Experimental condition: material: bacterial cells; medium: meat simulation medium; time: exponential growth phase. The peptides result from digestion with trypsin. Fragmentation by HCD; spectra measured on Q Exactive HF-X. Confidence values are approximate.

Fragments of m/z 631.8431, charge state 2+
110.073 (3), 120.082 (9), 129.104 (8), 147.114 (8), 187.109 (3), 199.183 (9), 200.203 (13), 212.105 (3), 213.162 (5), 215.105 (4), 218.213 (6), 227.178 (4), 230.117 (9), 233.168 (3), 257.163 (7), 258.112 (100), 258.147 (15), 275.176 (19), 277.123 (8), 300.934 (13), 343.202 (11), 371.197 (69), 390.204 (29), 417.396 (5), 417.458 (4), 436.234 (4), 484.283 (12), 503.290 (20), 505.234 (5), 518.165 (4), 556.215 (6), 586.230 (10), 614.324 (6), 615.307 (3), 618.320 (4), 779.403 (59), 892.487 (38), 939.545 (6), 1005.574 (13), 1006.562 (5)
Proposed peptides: {"(+43.01)-DVLLFELDQK": "fairly confident, 85%"}
Modified residues: carbamylation on the N-terminus; Calculated mass: 1261.6554 Da; Mass error: +12.8 ppm; Bonds covered: 7 of 9; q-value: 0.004; Protein match: Aldehyde-alcohol dehydrogenase (adhE, A0AB35G039); Location: 342-351; Taxon: Leuconostoc gelidum; Order taken from the database: D1-V2, F5-E6
Ions assigned: y1+ 147.11, y2+ 275.18, y3+ 390.20, y4+ 503.29, y6+ 779.40, y7+ 892.49, y8+ 1005.57, b2+ 258.11, b3+ 371.20, b4+ 484.28, y1-H2O+ 129.10, y2-H2O+ 257.16, y2-NH3+ 258.15, y5-H2O+ 614.32, y5-NH3+ 615.31, a2+ 230.12, a3+ 343.20, internal LL-CO 199.18, internal VL 213.16, internal LL 227.18, internal FE 277.12, internal FELD 505.23, F immonium 120.08